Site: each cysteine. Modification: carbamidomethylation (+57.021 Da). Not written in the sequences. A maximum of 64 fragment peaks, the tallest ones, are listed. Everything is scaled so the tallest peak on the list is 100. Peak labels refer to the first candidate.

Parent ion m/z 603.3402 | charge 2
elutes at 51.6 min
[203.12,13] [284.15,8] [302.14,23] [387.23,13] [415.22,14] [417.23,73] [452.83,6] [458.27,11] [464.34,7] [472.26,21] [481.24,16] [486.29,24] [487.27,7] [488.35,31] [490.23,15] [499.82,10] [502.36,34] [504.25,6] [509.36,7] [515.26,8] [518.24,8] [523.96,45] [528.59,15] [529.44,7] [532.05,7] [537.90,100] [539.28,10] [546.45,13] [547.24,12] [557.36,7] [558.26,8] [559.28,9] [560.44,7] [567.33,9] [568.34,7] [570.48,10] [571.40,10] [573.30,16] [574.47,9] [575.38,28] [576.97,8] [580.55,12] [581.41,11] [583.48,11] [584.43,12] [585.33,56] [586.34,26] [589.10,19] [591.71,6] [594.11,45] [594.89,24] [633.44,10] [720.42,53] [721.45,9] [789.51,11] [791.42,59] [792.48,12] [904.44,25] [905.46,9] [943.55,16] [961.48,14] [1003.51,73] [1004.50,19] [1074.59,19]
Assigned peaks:
mz,ion
203.12,y2
302.14,b3 or y3
387.23,a4
415.22,b4
417.23,y4
458.27,a5
486.29,b5
487.27,b5 isotope
502.36,b9^2+
509.36,y9^2+
537.90,y10^2+ or b10^2+
573.30,y5
594.11,parent-H2O^2+
633.44,b6
720.42,y6
721.45,y6 isotope
789.51,b7
791.42,y7
792.48,y7 isotope
904.44,b8 or y8
1003.51,b9
1004.50,b9 isotope
1074.59,y10 or b10
Best match: MGLLAFRDVAL - firm, 98%
Modified residues: none | Matched intensity: 54% | Bond coverage: 6 of 10 | Observed mass: 1204.666 Da | Peptide ends: one end was not made by the enzyme | Stretches of unproven order: M1-G2, D8-V9, A10-L11

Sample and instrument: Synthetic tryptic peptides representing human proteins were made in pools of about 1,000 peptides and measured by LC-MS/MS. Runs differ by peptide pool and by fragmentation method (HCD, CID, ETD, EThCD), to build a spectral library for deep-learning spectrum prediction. Conditions of this sample: run type: standard; material: synthetic tryptic peptide pool. Fragmentation: CID; instrument: Orbitrap Fusion ETD. Fragment masses are of low resolution, good to about 0.5 m/z. Origin: chemical peptide synthesis.